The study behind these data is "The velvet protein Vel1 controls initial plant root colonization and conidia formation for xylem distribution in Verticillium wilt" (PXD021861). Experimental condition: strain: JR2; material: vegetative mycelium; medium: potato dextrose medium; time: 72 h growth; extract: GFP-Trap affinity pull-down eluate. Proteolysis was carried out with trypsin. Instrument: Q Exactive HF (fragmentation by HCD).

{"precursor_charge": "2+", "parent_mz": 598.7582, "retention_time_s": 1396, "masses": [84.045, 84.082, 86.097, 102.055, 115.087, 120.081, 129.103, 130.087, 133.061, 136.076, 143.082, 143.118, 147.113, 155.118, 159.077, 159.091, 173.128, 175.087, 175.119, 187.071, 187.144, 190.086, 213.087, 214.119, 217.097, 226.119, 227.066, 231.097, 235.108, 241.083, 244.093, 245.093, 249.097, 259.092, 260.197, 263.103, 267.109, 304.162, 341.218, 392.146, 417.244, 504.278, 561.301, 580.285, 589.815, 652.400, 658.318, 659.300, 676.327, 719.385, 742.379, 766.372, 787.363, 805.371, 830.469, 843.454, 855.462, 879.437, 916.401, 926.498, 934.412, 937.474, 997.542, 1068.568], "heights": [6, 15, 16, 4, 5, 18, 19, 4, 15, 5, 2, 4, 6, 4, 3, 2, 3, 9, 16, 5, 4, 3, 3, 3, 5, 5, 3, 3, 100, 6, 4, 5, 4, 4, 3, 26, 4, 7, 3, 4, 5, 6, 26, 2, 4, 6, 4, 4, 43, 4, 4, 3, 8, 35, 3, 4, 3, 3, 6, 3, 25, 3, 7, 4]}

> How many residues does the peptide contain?
10 amino acid residues.

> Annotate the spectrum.
y1+ +R 175.119; y2+ +E 304.162; y3+ +L 417.244; y4+ +S 504.278; y5+ +G 561.301; y6+ +N(deam) 676.327; y7+ +E 805.371; y8+ +E 934.412; b2+ +DF 263.103; b3+ +E 392.146; y6-H2O+ 658.318; y6-NH3+ 659.300; y7-H2O+ 787.363; y8-H2O+ 916.401; b2-H2O+ 245.093; a2+ 235.108; internal-EE-CO 231.097; internal-EE-H2O 241.083; internal-EE 259.092; imm(E-H2O) 84.045; imm(L/I) 86.097; imm(E) 102.055; imm(F) 120.081

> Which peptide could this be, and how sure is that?
DFEEN(deam)GSLER
Estimated confidence: 0.99
Other candidates: none in contention